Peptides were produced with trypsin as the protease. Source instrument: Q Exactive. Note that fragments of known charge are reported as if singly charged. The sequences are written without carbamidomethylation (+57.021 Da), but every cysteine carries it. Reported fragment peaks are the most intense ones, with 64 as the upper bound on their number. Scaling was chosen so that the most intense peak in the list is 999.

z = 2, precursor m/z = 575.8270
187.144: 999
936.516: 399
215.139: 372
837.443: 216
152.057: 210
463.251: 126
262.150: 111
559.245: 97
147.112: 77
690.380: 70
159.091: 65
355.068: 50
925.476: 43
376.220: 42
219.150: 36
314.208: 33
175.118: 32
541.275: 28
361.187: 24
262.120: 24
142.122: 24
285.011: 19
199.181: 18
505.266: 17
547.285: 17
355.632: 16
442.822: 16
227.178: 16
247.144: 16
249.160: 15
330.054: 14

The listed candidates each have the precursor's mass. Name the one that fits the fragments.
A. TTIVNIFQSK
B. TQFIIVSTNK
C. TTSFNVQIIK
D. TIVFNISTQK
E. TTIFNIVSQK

Candidate D.

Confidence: firm
Fragment matches: 147.112 -> y1 | 187.144 -> a2 | 215.139 -> b2 | 219.150 -> VF-CO internal | 247.144 -> VF internal | 262.120 -> FN internal | 314.208 -> b3 | 361.187 -> VFN internal | 376.220 -> y3 | 463.251 -> y4 | 690.380 -> y6 | 837.443 -> y7 | 936.516 -> y8